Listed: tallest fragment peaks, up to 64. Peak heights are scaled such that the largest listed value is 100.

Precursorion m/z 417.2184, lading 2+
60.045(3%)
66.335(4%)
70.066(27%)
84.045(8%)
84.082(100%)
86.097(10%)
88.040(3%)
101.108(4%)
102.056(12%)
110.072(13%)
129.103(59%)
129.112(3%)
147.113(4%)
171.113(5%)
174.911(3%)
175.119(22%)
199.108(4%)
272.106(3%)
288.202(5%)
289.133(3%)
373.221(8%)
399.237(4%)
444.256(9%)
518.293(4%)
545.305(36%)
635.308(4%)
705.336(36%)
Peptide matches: {"KC[+57.0215]TAPTR": "near certain"}
Formula: C33H60N12O11S
Monoisotopic mass: 832.4225 Da
Error: -0.3 ppm
Explained intensity: 63%
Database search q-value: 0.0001
Measured neutral mass: 832.422 Da
Order not fixed by the main ion series: P5-T6
Peak identities:
ion	m/z
y1	175.119
y3	373.221
y4	444.256
y5	545.305
y6	705.336
b2	289.133
b2-NH3	272.106
a1	101.108
imm P	70.066
imm K-NH3	84.082

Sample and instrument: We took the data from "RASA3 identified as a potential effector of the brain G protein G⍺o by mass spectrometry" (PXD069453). The sample under study is from Mus musculus. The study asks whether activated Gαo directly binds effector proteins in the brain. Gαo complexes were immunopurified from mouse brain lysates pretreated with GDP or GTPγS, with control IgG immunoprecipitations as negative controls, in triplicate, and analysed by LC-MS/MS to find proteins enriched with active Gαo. Recorded for this sample: material: whole brain lysate immunoprecipitate; treatment: control IgG IP; extract: gel plug in-gel tryptic digest. The protease here was trypsin. Measurements were performed with Q Exactive Plus as the instrument.